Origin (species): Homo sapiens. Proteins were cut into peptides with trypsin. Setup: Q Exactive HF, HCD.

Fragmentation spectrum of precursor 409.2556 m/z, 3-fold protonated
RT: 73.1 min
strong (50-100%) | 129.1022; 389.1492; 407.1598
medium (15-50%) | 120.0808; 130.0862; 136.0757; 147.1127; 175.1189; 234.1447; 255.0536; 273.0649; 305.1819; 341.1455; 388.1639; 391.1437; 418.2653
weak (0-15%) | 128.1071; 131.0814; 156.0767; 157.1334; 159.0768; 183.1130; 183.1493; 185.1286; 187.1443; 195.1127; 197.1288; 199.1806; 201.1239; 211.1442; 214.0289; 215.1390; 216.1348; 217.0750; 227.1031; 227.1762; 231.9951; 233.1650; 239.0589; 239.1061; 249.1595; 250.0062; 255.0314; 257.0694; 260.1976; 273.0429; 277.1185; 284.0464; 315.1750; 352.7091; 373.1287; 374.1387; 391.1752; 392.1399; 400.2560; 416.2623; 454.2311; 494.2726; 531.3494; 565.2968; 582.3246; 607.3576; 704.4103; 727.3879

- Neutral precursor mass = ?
  Applying (m/z − 1.00728) × 3 yields 1224.745 Da.

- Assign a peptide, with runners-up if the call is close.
  LKPENLLLASK
Posterior probability: 0.99
Other candidates: n/a

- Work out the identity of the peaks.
  129.1022 y1-H2O, 130.0862 y1-NH3, 147.1127 y1, 201.1239 y4-NH3++, 216.1348 y2-H2O, 234.1447 y2, 305.1819 y3, 400.2560 y4-H2O, 418.2653 y4, 531.3494 y5, 565.2968 b5-NH3, 582.3246 b5